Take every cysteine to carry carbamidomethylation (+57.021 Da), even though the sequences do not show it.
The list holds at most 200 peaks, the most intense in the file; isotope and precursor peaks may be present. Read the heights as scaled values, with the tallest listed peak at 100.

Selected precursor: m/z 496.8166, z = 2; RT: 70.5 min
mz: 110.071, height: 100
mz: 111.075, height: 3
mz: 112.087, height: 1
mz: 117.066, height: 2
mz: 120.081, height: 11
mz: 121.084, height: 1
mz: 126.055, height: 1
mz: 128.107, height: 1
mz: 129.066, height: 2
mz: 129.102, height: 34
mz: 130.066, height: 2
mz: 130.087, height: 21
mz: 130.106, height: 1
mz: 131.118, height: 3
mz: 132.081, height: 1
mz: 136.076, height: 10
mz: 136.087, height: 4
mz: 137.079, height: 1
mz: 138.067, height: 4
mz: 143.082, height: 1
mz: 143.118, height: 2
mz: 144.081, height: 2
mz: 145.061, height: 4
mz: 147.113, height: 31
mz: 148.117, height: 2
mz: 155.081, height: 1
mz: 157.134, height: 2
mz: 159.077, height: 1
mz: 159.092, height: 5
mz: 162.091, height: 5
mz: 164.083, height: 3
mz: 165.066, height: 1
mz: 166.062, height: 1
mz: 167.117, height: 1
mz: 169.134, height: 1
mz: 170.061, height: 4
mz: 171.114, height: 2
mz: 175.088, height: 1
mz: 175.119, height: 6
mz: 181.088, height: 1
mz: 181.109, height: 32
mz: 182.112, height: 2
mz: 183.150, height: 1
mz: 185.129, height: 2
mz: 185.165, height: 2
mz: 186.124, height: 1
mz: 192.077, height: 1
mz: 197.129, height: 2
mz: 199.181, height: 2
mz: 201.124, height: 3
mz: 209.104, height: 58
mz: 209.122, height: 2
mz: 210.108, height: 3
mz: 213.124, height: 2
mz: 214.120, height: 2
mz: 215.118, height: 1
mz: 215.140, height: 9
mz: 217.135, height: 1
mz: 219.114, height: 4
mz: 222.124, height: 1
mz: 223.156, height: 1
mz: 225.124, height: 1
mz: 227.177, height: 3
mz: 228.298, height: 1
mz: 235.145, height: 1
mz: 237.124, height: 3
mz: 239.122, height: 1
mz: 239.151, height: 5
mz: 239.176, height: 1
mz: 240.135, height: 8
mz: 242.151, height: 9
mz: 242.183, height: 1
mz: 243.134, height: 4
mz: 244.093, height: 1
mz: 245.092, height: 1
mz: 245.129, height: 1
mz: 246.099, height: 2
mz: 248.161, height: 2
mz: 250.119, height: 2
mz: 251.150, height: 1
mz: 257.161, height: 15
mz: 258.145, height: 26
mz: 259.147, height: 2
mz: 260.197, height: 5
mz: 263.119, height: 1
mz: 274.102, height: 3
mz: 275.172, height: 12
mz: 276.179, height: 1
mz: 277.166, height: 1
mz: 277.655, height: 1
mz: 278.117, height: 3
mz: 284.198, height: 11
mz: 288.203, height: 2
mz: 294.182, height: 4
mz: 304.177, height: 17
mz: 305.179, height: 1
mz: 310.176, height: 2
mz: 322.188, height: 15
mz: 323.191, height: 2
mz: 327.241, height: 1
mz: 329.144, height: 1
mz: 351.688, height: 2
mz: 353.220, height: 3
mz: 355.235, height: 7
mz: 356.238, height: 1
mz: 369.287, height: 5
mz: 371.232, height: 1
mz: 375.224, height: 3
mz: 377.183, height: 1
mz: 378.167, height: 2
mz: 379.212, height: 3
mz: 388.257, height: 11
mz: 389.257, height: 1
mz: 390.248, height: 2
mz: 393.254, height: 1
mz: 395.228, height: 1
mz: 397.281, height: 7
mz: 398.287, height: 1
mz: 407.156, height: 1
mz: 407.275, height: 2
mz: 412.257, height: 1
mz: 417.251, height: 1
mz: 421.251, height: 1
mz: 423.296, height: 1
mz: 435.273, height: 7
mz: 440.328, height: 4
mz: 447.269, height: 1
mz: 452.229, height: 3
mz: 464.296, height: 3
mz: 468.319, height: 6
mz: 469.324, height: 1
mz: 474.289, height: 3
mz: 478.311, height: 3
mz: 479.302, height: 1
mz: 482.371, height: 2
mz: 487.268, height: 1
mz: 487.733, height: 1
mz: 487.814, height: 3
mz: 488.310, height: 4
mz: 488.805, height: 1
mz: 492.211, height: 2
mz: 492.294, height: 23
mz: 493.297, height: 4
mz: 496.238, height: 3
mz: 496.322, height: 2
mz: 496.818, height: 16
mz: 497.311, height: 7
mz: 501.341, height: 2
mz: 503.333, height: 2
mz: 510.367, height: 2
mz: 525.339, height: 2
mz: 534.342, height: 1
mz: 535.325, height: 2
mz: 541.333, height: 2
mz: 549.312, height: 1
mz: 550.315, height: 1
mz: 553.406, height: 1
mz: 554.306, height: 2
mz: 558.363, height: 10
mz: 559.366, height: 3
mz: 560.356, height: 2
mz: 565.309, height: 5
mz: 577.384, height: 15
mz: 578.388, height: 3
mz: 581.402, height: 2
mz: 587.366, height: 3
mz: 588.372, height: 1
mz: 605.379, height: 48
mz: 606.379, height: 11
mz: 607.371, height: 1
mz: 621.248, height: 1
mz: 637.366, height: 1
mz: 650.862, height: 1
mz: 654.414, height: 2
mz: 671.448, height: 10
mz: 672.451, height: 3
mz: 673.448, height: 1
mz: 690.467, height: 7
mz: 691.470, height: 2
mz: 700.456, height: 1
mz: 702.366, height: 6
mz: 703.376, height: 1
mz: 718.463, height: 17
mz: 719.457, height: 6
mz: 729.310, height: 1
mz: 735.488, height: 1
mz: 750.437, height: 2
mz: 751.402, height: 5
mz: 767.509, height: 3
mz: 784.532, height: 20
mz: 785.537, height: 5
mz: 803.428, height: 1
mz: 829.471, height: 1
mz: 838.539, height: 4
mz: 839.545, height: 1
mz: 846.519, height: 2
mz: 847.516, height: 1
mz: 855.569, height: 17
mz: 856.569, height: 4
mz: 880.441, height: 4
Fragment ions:
147.113 y_1
275.172 y_2
388.257 y_3
501.341 y_4
558.363 y_5
671.448 y_6
784.532 y_7
855.569 y_8
209.104 b_2
322.188 b_3
435.273 b_4
492.294 b_5
605.379 b_6
718.463 b_7
846.519 b_8
129.102 y_1-H2O
130.087 y_1-NH3
257.161 y_2-H2O
258.145 y_2-NH3
371.232 y_3-NH3
541.333 y_5-NH3
654.414 y_6-NH3
767.509 y_7-NH3
838.539 y_8-NH3
304.177 b_3-H2O
474.289 b_5-H2O
587.366 b_6-H2O
700.456 b_7-H2O
181.109 a_2
407.275 a_4
464.296 a_5
577.384 a_6
690.467 a_7
487.814 prec-H2O^2
496.818 prec^2
143.118 internal-LG-CO
157.134 internal-AL-CO
171.114 internal-LG
185.129 internal-AL
199.181 internal-LL-CO
227.177 internal-LL
242.151 internal-LQ
284.198 internal-LLG
355.235 internal-LLQ
397.281 internal-LLGL
412.257 internal-GLLQ
110.071 Imm-H
111.075 Imm-H 13C
130.106 y_1-H2O 13C
148.117 y_1 13C
182.112 a_2 13C
210.108 b_2 13C
259.147 y_2-NH3 13C
305.179 b_3-H2O 13C
323.191 b_3 13C
356.238 internal-LLQ 13C
389.257 y_3 13C
398.287 internal-LLGL 13C
493.297 b_5 13C
559.366 y_5 13C
578.388 a_6 13C
588.372 b_6-H2O 13C
606.379 b_6 13C
672.451 y_6 13C
691.470 a_7 13C
785.537 y_7 13C
839.545 y_8-NH3 13C
847.516 b_8 13C
856.569 y_8 13C
ID: HALLGLLQK
Confidence in the match: 99%
Calculated mass: 991.6179 Da | Precursor mass error: +0.8 ppm | Explained intensity: 70% | Bond coverage: 8 of 8 | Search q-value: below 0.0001 | Taxon: Bombyx mori | Observed mass: 991.619 Da

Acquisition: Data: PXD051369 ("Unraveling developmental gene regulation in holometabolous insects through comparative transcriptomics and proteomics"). The sample is from Bombyx mori. Protein cleavage by trypsin. The measurements used Orbitrap Exploris 480 as the mass spectrometer and HCD for fragmentation.